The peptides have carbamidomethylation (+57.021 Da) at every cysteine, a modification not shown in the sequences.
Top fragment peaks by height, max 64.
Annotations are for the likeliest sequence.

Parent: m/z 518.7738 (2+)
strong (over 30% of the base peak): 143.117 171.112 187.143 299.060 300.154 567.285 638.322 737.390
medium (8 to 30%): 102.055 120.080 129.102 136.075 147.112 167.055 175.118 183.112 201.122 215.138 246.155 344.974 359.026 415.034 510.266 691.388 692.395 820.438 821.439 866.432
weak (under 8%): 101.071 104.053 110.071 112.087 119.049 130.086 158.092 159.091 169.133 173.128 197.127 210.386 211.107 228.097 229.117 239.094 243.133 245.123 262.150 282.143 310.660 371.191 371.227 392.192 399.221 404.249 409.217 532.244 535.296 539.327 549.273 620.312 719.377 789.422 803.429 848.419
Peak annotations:
- 175.118: y1 +R
- 262.150: y2 +S
- 409.217: y3 +F
- 510.266: y4 +T
- 567.285: y5 +G
- 638.322: y6 +A
- 737.390: y7 +V
- 866.432: y8 +E
- 171.112: b2 +GL
- 300.154: b3 +E
- 399.221: b4 +V
- 158.092: y1-NH3
- 245.123: y2-NH3
- 392.192: y3-NH3
- 549.273: y5-H2O
- 620.312: y6-H2O
- 310.660: y6-H2O^2
- 719.377: y7-H2O
- 848.419: y8-H2O
- 282.143: b3-H2O
- 143.117: a2
- 371.227: a4
- 201.122: internal EV-CO
- 211.107: internal EV-H2O
- 215.138: internal LE-CO
- 229.117: internal EV
- 243.133: internal LE
- 102.055: imm E
- 112.087: imm R-NH3
- 120.080: imm F
Leading candidate: GLEVAGTFSR
Assignment confidence: secure
Competing matches: -
PTMs: none | Formula: C45H73N13O15 | Mass error: -1.8 ppm | Share of listed intensity explained: 60% | Protein: AP complex subunit beta (LOC116292641, A0A6P8HJ22) | Measured neutral mass: 1035.533 Da | Order not shown by the fragments: G1-L2

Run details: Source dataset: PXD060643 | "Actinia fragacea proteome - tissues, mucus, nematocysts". The sample originates from Actinia fragacea. Peptides were generated by digestion with trypsin. The spectra come from Q Exactive HF, and fragmentation was by HCD.